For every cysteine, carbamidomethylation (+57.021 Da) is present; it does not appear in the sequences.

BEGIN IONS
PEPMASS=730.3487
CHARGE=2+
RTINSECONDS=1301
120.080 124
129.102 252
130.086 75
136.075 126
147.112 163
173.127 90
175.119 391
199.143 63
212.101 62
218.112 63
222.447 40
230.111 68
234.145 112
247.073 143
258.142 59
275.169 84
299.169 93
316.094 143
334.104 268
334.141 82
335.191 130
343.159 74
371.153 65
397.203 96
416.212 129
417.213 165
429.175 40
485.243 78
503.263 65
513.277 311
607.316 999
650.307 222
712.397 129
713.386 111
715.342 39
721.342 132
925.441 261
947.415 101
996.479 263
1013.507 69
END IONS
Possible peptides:
1. MDSIAGSERPGPSR - fairly confident
Elemental formula: C58H98N20O22S; Mass error: -3.9 ppm; Bonds covered: 5 of 13; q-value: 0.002; Protein match: 17S U2 SnRNP complex component HTATSF1 (Htatsf1, Q8BGC0); Species: Mus musculus; Precursor neutral mass: 1458.683 Da
Fragment annotation: 175.119 is y1+; 513.277 is y5+; 1013.507 is y10+; 607.316 is y12++; 247.073 is b2+; 334.104 is b3+; 947.415 is b9+; 925.441 is y9-NH3+; 996.479 is y10-NH3+; 316.094 is b3-H2O+; 429.175 is b4-H2O+; 721.342 is p-H2O++

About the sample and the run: organism=Mus musculus. Sample details: material: male germ cells; fraction: fraction 1. Protease for the digest: trypsin. Instrument: Q Exactive HF, HCD.